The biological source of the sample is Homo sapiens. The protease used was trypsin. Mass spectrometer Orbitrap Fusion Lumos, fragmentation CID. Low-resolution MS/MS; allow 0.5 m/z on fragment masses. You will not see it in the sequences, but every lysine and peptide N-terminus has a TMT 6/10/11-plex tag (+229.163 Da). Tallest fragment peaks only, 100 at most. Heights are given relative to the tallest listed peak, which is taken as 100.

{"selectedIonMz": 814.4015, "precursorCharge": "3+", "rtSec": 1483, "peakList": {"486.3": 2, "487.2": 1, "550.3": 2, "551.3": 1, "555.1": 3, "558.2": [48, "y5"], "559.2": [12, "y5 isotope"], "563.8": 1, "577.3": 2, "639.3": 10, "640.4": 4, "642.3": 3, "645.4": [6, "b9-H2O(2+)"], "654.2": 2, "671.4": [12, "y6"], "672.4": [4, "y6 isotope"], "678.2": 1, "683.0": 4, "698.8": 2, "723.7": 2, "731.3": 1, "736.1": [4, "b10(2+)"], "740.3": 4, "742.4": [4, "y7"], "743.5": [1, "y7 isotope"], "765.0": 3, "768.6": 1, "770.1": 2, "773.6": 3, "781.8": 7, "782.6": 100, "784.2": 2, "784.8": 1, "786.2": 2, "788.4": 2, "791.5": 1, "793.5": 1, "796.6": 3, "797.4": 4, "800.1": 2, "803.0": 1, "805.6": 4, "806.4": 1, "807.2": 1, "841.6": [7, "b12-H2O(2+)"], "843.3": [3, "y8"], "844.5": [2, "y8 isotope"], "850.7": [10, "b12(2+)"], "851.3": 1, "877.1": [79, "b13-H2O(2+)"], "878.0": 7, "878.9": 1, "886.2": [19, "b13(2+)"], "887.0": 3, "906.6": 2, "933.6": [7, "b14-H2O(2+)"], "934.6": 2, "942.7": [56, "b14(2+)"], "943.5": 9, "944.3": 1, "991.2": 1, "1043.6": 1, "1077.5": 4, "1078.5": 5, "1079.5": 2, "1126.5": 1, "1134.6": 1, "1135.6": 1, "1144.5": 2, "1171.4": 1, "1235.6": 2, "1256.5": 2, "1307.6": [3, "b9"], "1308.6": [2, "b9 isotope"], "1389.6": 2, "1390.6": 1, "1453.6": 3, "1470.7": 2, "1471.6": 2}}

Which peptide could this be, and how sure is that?
TPQQEETTYYQTALPGNDR
Match confidence: confident, 99%

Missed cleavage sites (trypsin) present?
Count: 0.